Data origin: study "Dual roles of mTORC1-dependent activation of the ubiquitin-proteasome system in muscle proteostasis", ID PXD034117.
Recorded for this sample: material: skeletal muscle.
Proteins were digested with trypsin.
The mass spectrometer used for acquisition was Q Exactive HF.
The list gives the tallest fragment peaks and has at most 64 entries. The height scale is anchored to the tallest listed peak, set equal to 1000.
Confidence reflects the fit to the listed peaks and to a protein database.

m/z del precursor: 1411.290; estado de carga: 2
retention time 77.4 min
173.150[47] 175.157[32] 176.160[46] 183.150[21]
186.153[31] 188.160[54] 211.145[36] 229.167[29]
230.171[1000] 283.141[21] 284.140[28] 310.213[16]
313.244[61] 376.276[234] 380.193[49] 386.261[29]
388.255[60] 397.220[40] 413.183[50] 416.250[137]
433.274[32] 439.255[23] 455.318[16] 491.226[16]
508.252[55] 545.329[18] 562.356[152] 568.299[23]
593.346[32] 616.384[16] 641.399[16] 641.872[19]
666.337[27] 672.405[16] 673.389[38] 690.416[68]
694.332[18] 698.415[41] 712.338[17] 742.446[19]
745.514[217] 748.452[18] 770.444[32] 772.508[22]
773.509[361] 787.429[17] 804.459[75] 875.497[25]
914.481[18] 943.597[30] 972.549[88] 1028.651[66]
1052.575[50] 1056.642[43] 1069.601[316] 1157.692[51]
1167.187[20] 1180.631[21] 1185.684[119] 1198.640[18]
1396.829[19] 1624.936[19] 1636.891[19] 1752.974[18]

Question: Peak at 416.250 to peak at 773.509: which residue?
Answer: For a gap of 357.259, the match is lysine (K) with a TMT 6/10/11-plex tag, with residue mass 357.258.

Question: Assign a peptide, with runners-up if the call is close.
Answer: (tmt)-WK(tmt)PWEPLVEEPPANQWK(tmt)
Estimated confidence: 99%

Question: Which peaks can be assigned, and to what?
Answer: 183.150: PL-28 internal | 211.145: PL internal | 230.171: cleaved tag | 283.141: PAN internal | 284.140: PW internal | 310.213: PLV internal | 376.276: y1 | 380.193: PPAN internal | 388.255: a1 | 413.183: PWE internal | 416.250: b1 | 439.255: EPLV internal | 455.318: K(tmt)P internal | 508.252: PPANQ internal | 545.329: y2-17 | 562.356: y2 | 568.299: PLVEE internal | 641.399: K(tmt)PW internal | 672.405: y3-18 | 673.389: y3-17 | 690.416: y3 | 694.332: PPANQW internal | 745.514: a2 | 770.444: K(tmt)PWE internal | 773.509: b2 | 787.429: y4-17 | 804.459: y4 | 875.497: y5 | 972.549: y6 | 1028.651: a4 | 1052.575: y7-17 | 1056.642: b4 | 1069.601: y7 | 1157.692: a5 | 1180.631: y8-18 | 1185.684: b5 | 1198.640: y8 | 1636.891: y12 | 1752.974: b10